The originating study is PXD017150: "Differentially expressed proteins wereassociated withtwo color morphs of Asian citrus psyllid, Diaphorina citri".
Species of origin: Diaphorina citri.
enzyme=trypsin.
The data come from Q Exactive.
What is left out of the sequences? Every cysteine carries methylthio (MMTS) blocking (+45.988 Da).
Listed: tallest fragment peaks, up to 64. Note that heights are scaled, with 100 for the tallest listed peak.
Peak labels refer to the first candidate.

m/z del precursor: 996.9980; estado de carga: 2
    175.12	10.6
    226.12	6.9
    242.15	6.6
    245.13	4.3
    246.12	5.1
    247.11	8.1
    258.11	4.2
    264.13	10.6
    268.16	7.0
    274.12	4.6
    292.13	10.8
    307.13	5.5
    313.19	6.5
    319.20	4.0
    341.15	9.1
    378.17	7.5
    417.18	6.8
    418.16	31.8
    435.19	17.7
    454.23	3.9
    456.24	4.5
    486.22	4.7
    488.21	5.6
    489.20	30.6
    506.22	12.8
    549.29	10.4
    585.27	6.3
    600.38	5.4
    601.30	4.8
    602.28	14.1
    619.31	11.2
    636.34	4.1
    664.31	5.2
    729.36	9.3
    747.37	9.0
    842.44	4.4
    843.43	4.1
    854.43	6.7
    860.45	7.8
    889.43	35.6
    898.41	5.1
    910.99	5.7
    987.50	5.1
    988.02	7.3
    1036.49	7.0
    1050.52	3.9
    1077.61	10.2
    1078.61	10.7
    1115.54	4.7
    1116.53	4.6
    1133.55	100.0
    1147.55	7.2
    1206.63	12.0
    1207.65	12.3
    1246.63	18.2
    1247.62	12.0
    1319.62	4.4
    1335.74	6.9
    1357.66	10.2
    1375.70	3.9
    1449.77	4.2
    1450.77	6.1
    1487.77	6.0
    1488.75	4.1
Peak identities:
319.20 → y3
549.29 → y5
664.31 → y6
889.43 → y8
1036.49 → y9
1133.55 → y10
1246.63 → y11
1487.77 → y13
292.13 → b2
435.19 → b3
506.22 → b4
619.31 → b5
747.37 → b6
860.45 → b7
1115.54 → y10-H2O
1116.53 → y10-NH3
1357.66 → y12-NH3
274.12 → b2-H2O
417.18 → b3-H2O
418.16 → b3-NH3
488.21 → b4-H2O
489.20 → b4-NH3
601.30 → b5-H2O
602.28 → b5-NH3
729.36 → b6-H2O
842.44 → b7-H2O
843.43 → b7-NH3
264.13 → a2
226.12 → int(PQ)
242.15 → int(LQ)
245.13 → int(PF)
307.13 → int(YE[+14.0157])
313.19 → int(ALQ)
341.15 → int(PQD)
378.17 → int(YE[+14.0157]A)
456.24 → int(E[+14.0157]ALQ)
585.27 → int(PFPQD)
Suggested sequence: QYE[+14.0157]ALQIPFPQDTETAK
ID confidence: 90%
Other possibilities: none
Modified residues: methylation on E3
Elemental formula: C90H137N21O30
Precursor mass error: -1.3 ppm
Matched intensity: 72%
Bond coverage: 11 of 16
Source protein: ATP synthase subunit d, mitochondrial (LOC103510015, Q0PXU6)
Position in protein: 73-89
Taxon: Diaphorina citri